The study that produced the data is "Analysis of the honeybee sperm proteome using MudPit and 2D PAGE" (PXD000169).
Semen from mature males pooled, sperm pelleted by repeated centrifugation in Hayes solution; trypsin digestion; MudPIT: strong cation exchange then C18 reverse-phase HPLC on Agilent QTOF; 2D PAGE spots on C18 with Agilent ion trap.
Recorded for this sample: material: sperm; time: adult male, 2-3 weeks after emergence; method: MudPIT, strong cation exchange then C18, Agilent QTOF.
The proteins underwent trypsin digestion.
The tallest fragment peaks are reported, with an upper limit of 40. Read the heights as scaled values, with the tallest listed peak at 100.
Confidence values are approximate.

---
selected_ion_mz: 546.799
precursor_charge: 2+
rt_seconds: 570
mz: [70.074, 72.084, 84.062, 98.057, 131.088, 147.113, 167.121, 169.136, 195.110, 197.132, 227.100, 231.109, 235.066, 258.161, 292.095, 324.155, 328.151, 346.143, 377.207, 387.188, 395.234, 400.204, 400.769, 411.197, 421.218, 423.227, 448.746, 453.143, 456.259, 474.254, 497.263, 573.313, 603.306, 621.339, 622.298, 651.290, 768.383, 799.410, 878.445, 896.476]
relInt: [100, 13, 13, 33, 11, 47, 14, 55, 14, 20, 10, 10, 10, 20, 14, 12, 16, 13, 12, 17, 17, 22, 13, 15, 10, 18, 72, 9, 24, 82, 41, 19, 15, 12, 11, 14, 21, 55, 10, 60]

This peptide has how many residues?
The peptide has 10 residues.

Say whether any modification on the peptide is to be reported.
Modifications to report: none.

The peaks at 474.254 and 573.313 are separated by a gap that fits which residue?
Here the gap is 99.059, a match for valine (V) with its residue mass of 99.068.

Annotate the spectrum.
147.113 (y1+ +K) | 377.207 (y3+ +TE) | 474.254 (y4+ +P) | 573.313 (y5+ +V) | 799.410 (y7+ +PE) | 400.204 (y7++) | 896.476 (y8+ +P) | 448.746 (y8++) | 497.263 (y9++ +P) | 197.132 (b2+ +VP) | 456.259 (y4-H2O+) | 878.445 (y8-H2O+) | 169.136 (a2+) | 167.121 (int PP-CO) | 195.110 (int PP) | 227.100 (int PE) | 324.155 (int PPE) | 328.151 (int PTE) | 423.227 (int PPEV)

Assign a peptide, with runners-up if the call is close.
VPPPEVPTEK
Confidence in the match: 0.99

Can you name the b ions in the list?
b2.

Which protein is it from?
Radial spoke head protein 6 homolog A isoform X1 (551802, A0A7M7LR06), residues 264 to 273.

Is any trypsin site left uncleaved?
The peptide contains none.

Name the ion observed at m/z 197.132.
That's b2+ at m/z 197.132, in other words the first 2 residues (VP), charge 1+.